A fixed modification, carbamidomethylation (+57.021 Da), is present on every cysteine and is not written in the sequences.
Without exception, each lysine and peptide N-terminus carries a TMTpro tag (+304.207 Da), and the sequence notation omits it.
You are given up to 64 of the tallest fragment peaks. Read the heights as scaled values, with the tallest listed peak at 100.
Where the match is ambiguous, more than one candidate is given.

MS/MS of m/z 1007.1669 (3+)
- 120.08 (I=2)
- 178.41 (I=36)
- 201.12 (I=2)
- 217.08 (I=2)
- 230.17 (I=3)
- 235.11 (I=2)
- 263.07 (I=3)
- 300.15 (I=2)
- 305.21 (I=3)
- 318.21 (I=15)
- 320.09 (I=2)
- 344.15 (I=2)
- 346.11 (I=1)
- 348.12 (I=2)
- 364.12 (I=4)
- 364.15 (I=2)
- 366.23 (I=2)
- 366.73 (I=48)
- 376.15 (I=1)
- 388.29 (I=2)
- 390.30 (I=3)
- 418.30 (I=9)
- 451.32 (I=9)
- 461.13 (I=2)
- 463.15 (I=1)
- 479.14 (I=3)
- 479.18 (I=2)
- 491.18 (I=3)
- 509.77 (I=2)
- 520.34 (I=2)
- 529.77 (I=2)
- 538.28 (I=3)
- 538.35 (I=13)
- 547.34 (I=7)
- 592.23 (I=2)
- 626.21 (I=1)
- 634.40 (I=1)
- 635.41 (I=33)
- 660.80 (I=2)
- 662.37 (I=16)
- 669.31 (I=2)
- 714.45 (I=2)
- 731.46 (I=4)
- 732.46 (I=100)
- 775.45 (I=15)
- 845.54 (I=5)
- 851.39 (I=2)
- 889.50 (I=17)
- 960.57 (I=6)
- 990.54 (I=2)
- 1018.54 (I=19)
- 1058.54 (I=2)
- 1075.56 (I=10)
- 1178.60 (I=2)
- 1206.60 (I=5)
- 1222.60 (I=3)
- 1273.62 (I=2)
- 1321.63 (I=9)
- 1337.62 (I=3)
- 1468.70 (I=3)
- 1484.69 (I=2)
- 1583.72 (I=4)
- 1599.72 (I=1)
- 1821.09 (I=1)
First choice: IEDLNEGMDFDTM(ox)DIDLPPSK
Est. probability: 0.60
Runners-up: IEDLNEGM(ox)DFDTMDIDLPPSK (confidence 0.35)
The peaks do not settle the modification site.
Organism: Homo sapiens | Neutral mass: 3018.479 Da
Peak annotations (top candidate):
y1: 451.32
y2: 538.35
y3: 635.41
y3^2: 318.21
y4: 732.46
y4^2: 366.73
y5: 845.54
y6: 960.57
b1: 418.30
b2: 547.34
b3: 662.37
b4: 775.45
b5: 889.50
b6: 1018.54
b7: 1075.56
b8: 1206.60
b9: 1321.63
b10: 1468.70
b11: 1583.72
y2-H2O: 520.34
y4-H2O: 714.45
b7-NH3: 1058.54
a1: 390.30
a6: 990.54
a8: 1178.60
internal DT: 217.08
internal M(ox)D: 263.07
internal DID: 344.15
internal DTM(ox)-H2O: 346.11
internal DTM(ox): 364.12
internal FDT: 364.15
internal M(ox)DI: 376.15
internal DTM(ox)D: 479.14
internal DFDT: 479.18
internal M(ox)DID: 491.18
imm. F: 120.08
intact tag: 305.21

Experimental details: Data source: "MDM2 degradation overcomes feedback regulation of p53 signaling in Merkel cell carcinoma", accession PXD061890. The sample derives from Homo sapiens. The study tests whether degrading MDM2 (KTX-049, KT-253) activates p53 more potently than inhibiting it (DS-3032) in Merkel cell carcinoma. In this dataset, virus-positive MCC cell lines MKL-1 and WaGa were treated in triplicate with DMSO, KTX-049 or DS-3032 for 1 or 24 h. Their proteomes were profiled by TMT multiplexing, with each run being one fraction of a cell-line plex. The peptides come from proteins digested with trypsin. The mass spectrometer used was Orbitrap Fusion Lumos, with HCD as the fragmentation method.